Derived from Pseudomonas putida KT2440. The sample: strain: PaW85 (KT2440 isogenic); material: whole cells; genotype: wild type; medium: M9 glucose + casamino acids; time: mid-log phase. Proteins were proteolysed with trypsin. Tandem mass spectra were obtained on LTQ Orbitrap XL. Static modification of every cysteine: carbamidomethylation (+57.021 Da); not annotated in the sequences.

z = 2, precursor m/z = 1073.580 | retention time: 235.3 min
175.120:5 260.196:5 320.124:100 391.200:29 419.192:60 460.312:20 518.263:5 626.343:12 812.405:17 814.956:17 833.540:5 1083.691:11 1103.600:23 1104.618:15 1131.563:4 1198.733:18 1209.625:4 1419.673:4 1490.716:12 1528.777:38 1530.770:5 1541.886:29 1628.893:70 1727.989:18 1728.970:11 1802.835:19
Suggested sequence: GFDVVSGGTENHLFLLSLIK
ID confidence: fairly high
PTMs: none
Formula: C99H156N24O29
Explained intensity: 66%
Backbone bonds with an ion: 8 of 19
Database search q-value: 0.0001
Protein's organism: Pseudomonas putida
Order taken from the database: G1-D3, G7-N11, H12-L13, F14-L16, S17-L18, I19-K20
Explained peaks:
175.120 5 ?
260.196 5 y2
320.124 100 b3
391.200 29 a4
419.192 60 b4
460.312 20 y4
518.263 5 b5
626.343 12 ?
812.405 17 ?
814.956 17 y15^2
833.540 5 y7
1083.691 11 y9
1103.600 23 ?
1104.618 15 ?
1131.563 4 ?
1198.733 18 ?
1209.625 4 ?
1419.673 4 ?
1490.716 12 ?
1528.777 38 ?
1530.770 5 ?
1541.886 29 y14
1628.893 70 y15
1727.989 18 y16
1728.970 11 ?
1802.835 19 ?